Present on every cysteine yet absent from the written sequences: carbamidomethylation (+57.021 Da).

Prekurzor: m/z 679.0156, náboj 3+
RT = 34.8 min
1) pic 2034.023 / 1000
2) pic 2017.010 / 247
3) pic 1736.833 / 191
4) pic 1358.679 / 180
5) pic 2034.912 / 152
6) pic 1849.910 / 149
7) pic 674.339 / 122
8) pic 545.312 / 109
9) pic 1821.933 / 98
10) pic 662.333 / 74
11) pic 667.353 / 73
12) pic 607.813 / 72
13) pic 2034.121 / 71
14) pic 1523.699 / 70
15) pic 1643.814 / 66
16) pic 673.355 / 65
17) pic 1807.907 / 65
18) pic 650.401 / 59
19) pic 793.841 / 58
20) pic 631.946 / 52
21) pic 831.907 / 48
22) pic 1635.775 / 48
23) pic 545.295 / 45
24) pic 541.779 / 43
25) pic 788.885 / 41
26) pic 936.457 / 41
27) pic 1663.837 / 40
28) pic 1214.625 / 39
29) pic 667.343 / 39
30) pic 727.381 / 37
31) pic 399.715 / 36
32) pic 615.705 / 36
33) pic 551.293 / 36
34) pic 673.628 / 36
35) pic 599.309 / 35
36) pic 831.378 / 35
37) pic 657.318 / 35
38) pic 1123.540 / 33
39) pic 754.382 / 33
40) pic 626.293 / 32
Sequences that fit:
#1 GKITLHFDSTNFEGNVQK - 90%
Mods: none; Formula: C90H139N25O29; Calculated mass: 2034.0171 Da; Precursor error: +3.9 ppm; Share of listed intensity explained: 28%; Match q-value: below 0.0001; Order not shown by the fragments: G1-K2, L5-H6, F7-D8, S9-N11, G14-K18
Assigned peaks: y15 1736.833, y16 1849.910, y6 674.339, y5 545.312, b11++ 607.813, b15-H2O 1643.814, b6 650.401, y14 1635.775, b10-H2O++ 541.779, b17-NH3++ 936.457, b11 1214.625, b11-NH3++ 599.309, y6-NH3 657.318, y10 1123.540

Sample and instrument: Sampled organism(s): Chryseobacterium nematophagum. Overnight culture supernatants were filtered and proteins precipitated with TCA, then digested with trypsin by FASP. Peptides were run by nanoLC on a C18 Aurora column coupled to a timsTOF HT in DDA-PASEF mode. Sample details: material: culture supernatant (secreted proteins); time: overnight culture; extract: TCA precipitation. Digestion enzyme: trypsin. Spectrometer: timsTOF HT.